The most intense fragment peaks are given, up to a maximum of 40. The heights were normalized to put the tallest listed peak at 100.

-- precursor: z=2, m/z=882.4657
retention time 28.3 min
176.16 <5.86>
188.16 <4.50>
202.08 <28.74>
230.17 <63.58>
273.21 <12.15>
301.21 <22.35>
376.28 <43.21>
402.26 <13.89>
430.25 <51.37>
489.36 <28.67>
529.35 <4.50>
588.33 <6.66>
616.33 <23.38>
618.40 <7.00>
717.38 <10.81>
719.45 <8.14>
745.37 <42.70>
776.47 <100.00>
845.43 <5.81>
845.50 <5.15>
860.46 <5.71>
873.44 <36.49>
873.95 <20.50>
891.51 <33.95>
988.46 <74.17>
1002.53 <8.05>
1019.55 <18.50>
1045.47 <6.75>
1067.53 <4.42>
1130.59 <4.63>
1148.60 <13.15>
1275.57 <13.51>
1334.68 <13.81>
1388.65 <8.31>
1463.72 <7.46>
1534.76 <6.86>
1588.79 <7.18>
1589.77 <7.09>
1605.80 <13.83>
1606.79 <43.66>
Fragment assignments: 376.28 = y1 +K(tmt); 489.36 = y2 +L; 618.40 = y3 +E; 719.45 = y4 +T; 776.47 = y5 +G; 1019.55 = y7 +QN(deam); 1148.60 = y8 +E; 1334.68 = y9 +W; 1463.72 = y10 +E; 301.21 = b1 +(tmt)-A; 430.25 = b2 +E; 616.33 = b3 +W; 745.37 = b4 +E; 873.44 = b5 +Q; 988.46 = b6 +N(deam); 1045.47 = b7 +G; 1275.57 = b9 +TE; 1388.65 = b10 +L; 1002.53 = y7-NH3; 1130.59 = y8-H2O; 273.21 = a1; 402.26 = a2; 588.33 = a3; 717.38 = a4; 873.95 = precursor-NH3²⁺; 230.17 = whole tag
Candidate: (tmt)-AEWEQN(deam)GTELK(tmt) (confidence 99%)
Modified residues: a TMT 6/10/11-plex tag on the N-terminus, deamidation on N6 and a TMT 6/10/11-plex tag on K11 | Molecular formula: C72[13C]8H124N16[15N]2O26 | Theoretical neutral mass: 1762.9143 Da | Share of listed intensity explained: 79% | Bonds covered: 10 of 10 | From protein: tRNA pseudouridine synthase A (truA, A0AAD1DW18) | Observed mass: 1762.917 Da

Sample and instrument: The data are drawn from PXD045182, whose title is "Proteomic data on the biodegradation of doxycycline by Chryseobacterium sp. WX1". The specimen is from Chryseobacterium sp. P567. Digestion of the proteins employed trypsin. MS/MS on Orbitrap Exploris 480, fragmentation by HCD.